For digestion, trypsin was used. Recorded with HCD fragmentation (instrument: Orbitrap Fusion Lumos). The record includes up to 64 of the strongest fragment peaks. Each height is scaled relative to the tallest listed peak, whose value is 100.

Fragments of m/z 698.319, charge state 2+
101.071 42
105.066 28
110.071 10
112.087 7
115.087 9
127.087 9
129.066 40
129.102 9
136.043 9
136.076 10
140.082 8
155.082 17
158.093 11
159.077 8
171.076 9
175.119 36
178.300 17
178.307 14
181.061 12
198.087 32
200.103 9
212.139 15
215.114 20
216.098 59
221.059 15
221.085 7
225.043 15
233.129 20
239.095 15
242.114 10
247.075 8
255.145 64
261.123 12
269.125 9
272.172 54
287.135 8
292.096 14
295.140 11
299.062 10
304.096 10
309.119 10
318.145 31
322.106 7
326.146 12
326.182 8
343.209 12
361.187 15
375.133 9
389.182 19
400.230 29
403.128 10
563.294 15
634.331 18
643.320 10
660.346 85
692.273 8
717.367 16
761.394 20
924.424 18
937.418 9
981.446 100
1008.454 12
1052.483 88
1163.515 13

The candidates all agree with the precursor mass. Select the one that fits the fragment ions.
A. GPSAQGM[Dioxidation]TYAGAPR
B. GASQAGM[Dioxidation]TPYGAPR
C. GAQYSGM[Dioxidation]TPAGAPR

B. Matches among the b and y ions: 7 for A, 12 for B and 5 for C.

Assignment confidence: 0.90
Fragment matches: 981.446 (y9); 1052.483 (y10); 660.346 (y6); 255.145 (y2-NH3); 216.098 (b3); 272.172 (y2); 101.071 (a2); 129.066 (b2); 175.119 (y1); 198.087 (b3-H2O); 318.145 (PYG internal); 400.230 (y4); 761.394 (y7); 233.129 (PY-CO internal); 389.182 (PYGA internal); 924.424 (y8); 221.059 (GM[Dioxidation] internal); 563.294 (y5); 292.096 (AGM[Dioxidation] internal); 1163.515 (y11-NH3); 261.123 (PY internal); 343.209 (y3); 326.146 (b4-H2O); 158.093 (y1-NH3); 304.096 (GM[Dioxidation]T-H2O internal); 136.076 (immonium Y); 643.320 (y6-NH3); 269.125 (ASQ-H2O internal); 200.103 (QA internal); 159.077 (AS internal); 326.182 (y3-NH3); 287.135 (ASQ internal); 322.106 (GM[Dioxidation]T internal); 112.087 (immonium R-NH3)